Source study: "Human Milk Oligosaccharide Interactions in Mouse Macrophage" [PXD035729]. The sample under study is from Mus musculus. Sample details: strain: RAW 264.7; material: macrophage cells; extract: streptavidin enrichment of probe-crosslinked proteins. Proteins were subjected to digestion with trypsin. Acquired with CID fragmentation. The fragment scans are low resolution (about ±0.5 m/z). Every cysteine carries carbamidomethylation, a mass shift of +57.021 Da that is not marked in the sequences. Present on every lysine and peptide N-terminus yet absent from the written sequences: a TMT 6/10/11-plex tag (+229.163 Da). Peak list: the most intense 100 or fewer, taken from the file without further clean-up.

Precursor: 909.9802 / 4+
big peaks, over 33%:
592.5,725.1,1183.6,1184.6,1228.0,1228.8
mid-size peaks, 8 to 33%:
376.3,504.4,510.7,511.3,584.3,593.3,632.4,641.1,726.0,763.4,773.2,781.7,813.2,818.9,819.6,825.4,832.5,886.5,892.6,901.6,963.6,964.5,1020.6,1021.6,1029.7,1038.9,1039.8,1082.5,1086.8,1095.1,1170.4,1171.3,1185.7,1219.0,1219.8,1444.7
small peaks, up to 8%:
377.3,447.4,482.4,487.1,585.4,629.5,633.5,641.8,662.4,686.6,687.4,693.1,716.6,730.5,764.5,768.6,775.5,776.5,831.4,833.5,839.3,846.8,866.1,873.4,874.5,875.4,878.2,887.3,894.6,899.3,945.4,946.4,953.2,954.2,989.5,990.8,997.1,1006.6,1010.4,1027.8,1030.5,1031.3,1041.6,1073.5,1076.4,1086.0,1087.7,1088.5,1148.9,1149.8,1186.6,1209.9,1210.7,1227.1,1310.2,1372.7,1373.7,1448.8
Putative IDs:
  FDGILGMGYP[Oxidation]H[Oxidation]ISVNNVLPVFDNLMQQK (prob. 70%)
Precursor neutral mass: 3635.892 Da
Fragment matches:
376.3	y1
504.4	y2
632.4	y3
763.4	y4
1448.8	y10
725.1	y10++
1228.0	y19++
818.9	y19+++
662.4	b4
775.5	b5
832.5	b6
963.6	b7
1020.6	b8
1183.6	b9
592.5	b9++
825.4	b13++
1038.9	b17++
633.5	y3 13C
764.5	y4 13C
833.5	b6 13C
964.5	b7 13C
1021.6	b8 13C
1184.6	b9 13C